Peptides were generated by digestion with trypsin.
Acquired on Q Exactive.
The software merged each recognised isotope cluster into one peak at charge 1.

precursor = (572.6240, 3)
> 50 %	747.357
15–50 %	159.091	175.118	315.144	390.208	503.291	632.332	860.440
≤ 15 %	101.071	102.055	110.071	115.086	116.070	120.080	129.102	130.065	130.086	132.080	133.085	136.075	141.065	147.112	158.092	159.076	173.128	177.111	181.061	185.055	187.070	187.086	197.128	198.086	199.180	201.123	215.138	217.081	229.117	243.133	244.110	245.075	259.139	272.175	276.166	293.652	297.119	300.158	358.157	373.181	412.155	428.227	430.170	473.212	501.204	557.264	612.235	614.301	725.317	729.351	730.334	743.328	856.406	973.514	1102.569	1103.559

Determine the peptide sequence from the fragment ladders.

The precursor m/z of 572.6240 at charge 3+ translates to a neutral mass of 1714.850 Da.

Beginning at water plus a proton (19.018), read the y ions from the C-terminus:
y1 175.118: +156.100 = R
y2 276.166: +101.048 = T
y3 390.208: +114.042 = N
y4 503.291: +113.083 = L/I
y5 632.332: +129.041 = E
y6 747.357: +115.025 = D
y7 860.440: +113.083 = L/I
y8 973.514: +113.074 = L/I
y9 1102.569: +129.055 = E
Difference between MH+ and the last y ion: 613.29 = an unassigned stretch

Starting from a proton (1.007), the b series reads from the N-terminus:
b 187.070: +186.063 = possibly W, or A + D, or E + G
b 501.204: +314.134 = possibly Q + W
b 743.328: +242.124 = possibly E + L/I, or K + N
b 856.406: +113.078 = L/I

Between the cleavages of b 501.204 and y 1102.569, by the precursor mass: 113.09 = L/I

These steps get as far as <gap 186.063><gap 314.134>LELLDELNTR, leaving the gaps open. Any L could be I.

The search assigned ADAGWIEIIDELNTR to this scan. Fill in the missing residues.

- AD: calculated 186.064, observed 186.063
- AGW: calculated 314.138, observed 314.134
Peptide mass: 1714.853 Da (calculated).

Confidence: near certain, 99%
Annotation: {"102.055": "imm E", "158.092": "y(1)-NH3", "159.076": "a(2)", "159.091": "imm W", "175.118": "y(1)", "187.070": "b(2)", "201.123": "internal ID-CO", "215.138": "internal IE-CO", "217.081": "internal DE-CO", "229.117": "internal ID", "243.133": "internal IE", "245.075": "internal DE", "259.139": "y(2)-NH3", "276.166": "y(2)", "297.119": "b(4)-H2O", "315.144": "internal AGW", "358.157": "internal IDE", "373.181": "y(3)-NH3", "390.208": "y(3)", "428.227": "internal AGWI", "430.170": "internal DAGW", "473.212": "a(5)", "501.204": "b(5)", "503.291": "y(4)", "632.332": "y(5)", "725.317": "b(7)-H2O", "729.351": "y(6)-H2O", "730.334": "y(6)-NH3", "743.328": "b(7)", "747.357": "y(6)", "856.406": "b(8)", "860.440": "y(7)", "973.514": "y(8)", "1102.569": "y(9)"}